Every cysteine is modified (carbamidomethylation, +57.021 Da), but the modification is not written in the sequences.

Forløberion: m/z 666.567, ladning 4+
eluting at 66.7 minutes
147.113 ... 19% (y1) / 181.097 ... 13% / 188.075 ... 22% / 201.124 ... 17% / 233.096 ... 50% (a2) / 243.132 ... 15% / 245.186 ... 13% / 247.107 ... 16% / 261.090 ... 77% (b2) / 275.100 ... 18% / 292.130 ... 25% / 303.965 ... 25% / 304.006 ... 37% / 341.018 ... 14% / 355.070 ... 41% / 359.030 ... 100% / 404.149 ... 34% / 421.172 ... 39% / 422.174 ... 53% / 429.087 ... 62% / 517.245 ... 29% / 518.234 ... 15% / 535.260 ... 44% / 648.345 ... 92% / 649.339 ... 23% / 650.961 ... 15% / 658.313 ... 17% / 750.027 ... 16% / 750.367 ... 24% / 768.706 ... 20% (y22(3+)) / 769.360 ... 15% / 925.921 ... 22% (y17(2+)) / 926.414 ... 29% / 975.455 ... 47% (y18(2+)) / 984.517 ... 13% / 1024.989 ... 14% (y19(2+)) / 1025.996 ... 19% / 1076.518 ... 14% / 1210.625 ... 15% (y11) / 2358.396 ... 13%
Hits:
- MEVGPTVVGDEHSDPELMQHLGASK (very likely)
Calculated monoisotopic mass: 2662.2367 Da
Matched intensity: 22%
Backbone bonds with an ion: 7 of 24
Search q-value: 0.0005
From protein: GTP cyclohydrolase 1 feedback regulatory protein (GCHFR, Q32L41)
Protein positions: 12-36
Precursor neutral mass: 2662.239 Da

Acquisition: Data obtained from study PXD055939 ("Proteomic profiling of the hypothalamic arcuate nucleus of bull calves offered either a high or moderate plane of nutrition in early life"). Sample organism: Bos taurus. Recorded for this sample: material: hypothalamic arcuate nucleus. Proteolysis: trypsin. The peptide ions were fragmented by HCD; the mass spectrometer was Q Exactive HF.